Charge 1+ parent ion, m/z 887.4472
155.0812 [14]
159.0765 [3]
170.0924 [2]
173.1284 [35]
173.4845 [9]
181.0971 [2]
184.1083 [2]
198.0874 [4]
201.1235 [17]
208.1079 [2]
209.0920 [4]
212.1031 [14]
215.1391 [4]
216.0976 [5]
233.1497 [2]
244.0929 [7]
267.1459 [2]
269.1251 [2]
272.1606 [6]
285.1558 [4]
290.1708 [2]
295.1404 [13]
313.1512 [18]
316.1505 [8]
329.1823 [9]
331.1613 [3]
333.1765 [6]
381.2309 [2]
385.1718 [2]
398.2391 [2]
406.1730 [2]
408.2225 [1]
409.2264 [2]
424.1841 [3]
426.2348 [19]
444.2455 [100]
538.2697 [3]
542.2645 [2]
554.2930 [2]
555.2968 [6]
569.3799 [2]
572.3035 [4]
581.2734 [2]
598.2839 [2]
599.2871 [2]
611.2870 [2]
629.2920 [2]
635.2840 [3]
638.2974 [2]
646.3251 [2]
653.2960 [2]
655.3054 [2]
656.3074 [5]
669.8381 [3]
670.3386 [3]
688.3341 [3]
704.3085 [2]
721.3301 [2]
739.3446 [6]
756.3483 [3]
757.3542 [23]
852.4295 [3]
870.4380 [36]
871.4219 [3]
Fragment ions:
y(5) 444.25
a(2) 173.13
y(5)-H2O 426.23
internal-PGGT 313.15
b(2) 201.12
internal-PGG 212.10
internal-PG 155.08
y(4)-H2O 329.18
b(3) 316.15
internal-DQ 244.09
y(3)-H2O 272.16
internal-GGT 216.10
y(2)-H2O 215.14
y(6) 572.30
internal-GGT-H2O 198.09
b(8) 756.35
internal-GT 159.08
y(2) 233.15
y(6)-H2O 554.29
y(3) 290.17
b(7) 655.31
b(6) 598.28
Top hit: SLDQPGGTL [99%]
Precursor error: +0.4 ppm | Intensity explained: 60% | Bonds covered: 6 of 8 | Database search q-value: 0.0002 | Organism: Homo sapiens | Residues whose order the peaks leave open: S1-L2, P5-G6

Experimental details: The sample was taken from Homo sapiens. Sample conditions: run type: fraction series; strain: SK-N-MC expressing HLA-A*02:01; material: cells; health: Ewing sarcoma; treatment: untreated; extract: HLA class I peptides (bb7.2 immunoprecipitation); fraction: 4. Protease: none. Data were collected on Orbitrap Fusion.